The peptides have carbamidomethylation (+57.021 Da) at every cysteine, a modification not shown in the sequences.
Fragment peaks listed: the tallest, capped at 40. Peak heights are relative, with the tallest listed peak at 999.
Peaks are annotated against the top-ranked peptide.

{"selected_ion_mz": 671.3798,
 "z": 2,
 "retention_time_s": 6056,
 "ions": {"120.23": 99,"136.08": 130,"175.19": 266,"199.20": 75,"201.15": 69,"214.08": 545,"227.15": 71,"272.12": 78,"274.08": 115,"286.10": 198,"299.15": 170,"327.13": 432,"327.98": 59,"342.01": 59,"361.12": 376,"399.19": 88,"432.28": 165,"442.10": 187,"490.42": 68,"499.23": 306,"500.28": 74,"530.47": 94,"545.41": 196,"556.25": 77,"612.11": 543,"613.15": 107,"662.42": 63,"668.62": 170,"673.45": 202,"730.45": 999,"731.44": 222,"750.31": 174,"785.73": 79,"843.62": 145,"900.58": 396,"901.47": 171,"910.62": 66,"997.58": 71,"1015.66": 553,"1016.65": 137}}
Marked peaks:
175.19  y1
274.08  y2
361.12  y3
432.28  y4
545.41  y5
673.45  y6
730.45  y7
843.62  y8
900.58  y9
1015.66  y10
214.08  b2
327.13  b3
442.10  b4
499.23  b5
910.62  b9
997.58  y10-H2O
299.15  a3
662.42  precursor-H2O²⁺
500.28  b5 isotope
731.44  y7 isotope
901.47  y9 isotope
1016.65  y10 isotope
Match: [Carbamyl]-GLIDGLGQIASVR - 0.90
Theoretical neutral mass: 1340.7412 Da; Error: +2.9 ppm; Measured neutral mass: 1340.745 Da; Order taken from the database: G1-L2

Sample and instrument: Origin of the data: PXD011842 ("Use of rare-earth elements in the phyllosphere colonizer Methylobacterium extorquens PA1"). The sample derives from Methylorubrum extorquens PA1. The digest was prepared with trypsin. Acquisition details: instrument Orbitrap Fusion, fragmentation HCD. Fragments were measured at unit resolution, so match them within 0.5 m/z.